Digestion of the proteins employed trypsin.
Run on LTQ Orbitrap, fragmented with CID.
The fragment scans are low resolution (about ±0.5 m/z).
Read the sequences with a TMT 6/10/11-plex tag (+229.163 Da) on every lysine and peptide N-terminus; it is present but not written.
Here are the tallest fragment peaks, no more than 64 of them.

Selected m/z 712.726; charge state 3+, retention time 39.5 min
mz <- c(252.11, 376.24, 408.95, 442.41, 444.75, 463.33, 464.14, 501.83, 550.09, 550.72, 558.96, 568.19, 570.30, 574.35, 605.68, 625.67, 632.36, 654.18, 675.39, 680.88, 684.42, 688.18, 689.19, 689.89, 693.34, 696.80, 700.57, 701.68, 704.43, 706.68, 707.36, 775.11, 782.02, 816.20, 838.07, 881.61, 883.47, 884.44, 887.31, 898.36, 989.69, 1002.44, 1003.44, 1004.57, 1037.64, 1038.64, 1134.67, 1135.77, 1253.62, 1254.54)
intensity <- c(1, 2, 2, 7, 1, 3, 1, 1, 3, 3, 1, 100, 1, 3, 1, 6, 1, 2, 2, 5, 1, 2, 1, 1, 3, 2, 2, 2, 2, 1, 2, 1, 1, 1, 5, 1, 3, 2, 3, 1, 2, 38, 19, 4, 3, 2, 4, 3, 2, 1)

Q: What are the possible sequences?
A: DSAAGGQADPPGPPLLSK
Confidence: near certain, 99%

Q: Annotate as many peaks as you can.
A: {"376.24": "y1", "442.41": "y6++", "463.33": "y2", "464.14": "y2 iso1", "550.72": "b10++", "568.19": "y9++", "574.35": "b4", "625.67": "y10++", "883.47": "y6", "884.44": "y6 iso1", "1002.44": "b9", "1003.44": "b9 iso1", "1037.64": "y8", "1038.64": "y8 iso1", "1134.67": "y9", "1135.77": "y9 iso1"}

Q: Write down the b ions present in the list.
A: b4, b9 and b10.